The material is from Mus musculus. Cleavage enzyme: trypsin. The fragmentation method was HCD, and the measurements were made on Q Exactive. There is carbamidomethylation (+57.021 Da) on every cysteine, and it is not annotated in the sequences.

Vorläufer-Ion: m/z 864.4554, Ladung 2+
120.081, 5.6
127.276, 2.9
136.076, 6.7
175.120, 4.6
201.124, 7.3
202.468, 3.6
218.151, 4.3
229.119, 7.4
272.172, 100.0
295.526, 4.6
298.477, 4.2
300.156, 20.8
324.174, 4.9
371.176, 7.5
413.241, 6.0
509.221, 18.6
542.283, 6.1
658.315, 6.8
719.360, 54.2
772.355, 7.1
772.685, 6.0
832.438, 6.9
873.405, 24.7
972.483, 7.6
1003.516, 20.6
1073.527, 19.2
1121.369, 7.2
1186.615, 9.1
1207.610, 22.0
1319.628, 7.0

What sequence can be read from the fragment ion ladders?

The neutral mass is 1726.896 Da for the 2+ precursor at m/z 864.4554.

Series: y; read from: C-terminus; start: water plus a proton (19.018):
y1 175.120: +156.102 = R
y2 272.172: +97.052 = P
y? 658.315: +386.143 = a stretch that the mass alone does not identify
y? 772.355: +114.040 = N
y? 873.405: +101.050 = T
y? 972.483: +99.078 = V
y? 1073.527: +101.044 = T
y? 1186.615: +113.088 = L/I
Subtract the last y ion from the whole peptide (MH+): 541.29 = a stretch that the mass alone does not identify

Take a proton (1.007) as the start and read the b series from the N-terminus:
b2 229.119: +228.112 = possibly D + L/I, or E + V, or M + P
b3 300.156: +71.037 = A
b4 413.241: +113.085 = L/I
b5 542.283: +129.042 = E

These steps get as far as [228.112 Da]ALELTVTN[386.143 Da]PR, leaving the gaps open. L stands for leucine or isoleucine, which have the same mass.

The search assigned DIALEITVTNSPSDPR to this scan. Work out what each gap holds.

228.112 Da is DI, whose residues add up to 228.111.
386.143 Da is SPSD, whose residues add up to 386.144.
Peptide mass: 1726.874 Da (calculated).

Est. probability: 0.90
Identified fragments:
m/z 175.120: y1
m/z 201.124: a2
m/z 229.119: b2
m/z 272.172: y2
m/z 300.156: b3
m/z 413.241: b4
m/z 542.283: b5
m/z 658.315: y6
m/z 772.355: y7
m/z 873.405: y8
m/z 972.483: y9
m/z 1073.527: y10
m/z 1186.615: y11
Probable co-eluting peptide: YTQQGFGNLPICMAK (2+), giving y2 218.151, y4 509.221, y6 719.360, y7 832.438, y9 1003.516